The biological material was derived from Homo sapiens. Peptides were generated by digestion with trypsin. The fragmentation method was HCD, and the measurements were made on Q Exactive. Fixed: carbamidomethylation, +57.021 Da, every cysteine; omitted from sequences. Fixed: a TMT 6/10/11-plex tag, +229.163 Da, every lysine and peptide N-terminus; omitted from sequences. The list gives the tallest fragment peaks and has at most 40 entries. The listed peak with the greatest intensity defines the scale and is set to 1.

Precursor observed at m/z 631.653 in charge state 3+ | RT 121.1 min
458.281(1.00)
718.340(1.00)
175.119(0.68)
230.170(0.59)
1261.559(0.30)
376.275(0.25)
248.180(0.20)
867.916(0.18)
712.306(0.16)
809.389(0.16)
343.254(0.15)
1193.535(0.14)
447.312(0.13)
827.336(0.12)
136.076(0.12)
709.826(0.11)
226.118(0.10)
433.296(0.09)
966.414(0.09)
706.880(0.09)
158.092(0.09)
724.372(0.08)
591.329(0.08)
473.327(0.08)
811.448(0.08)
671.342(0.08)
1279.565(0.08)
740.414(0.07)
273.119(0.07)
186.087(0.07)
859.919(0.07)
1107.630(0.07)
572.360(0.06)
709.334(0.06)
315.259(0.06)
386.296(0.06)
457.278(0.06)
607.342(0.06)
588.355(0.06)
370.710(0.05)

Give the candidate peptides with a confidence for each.
LDPQGAVRDCVYDR (firm, 99%)

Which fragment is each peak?
136.076 (immonium Y) | 158.092 (y1-NH3) | 175.119 (y1) | 186.087 (int. QG) | 226.118 (int. PQ) | 230.170 (tag ion) | 273.119 (y2-NH3) | 315.259 (a1) | 343.254 (b1) | 458.281 (b2) | 591.329 (b9²⁺) | 671.342 (b10²⁺) | 709.334 (y12-H2O²⁺) | 709.826 (y12-NH3²⁺) | 712.306 (y5) | 718.340 (y12²⁺) | 740.414 (b5) | 811.448 (b6) | 827.336 (y6) | 859.919 (b13²⁺) | 966.414 (y7-NH3) | 1193.535 (y10-NH3)

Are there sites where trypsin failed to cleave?
1; cleavage was missed after R8.

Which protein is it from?
IgGFc-binding protein (FCGBP, Q9Y6R7), residues 1082 to 1095.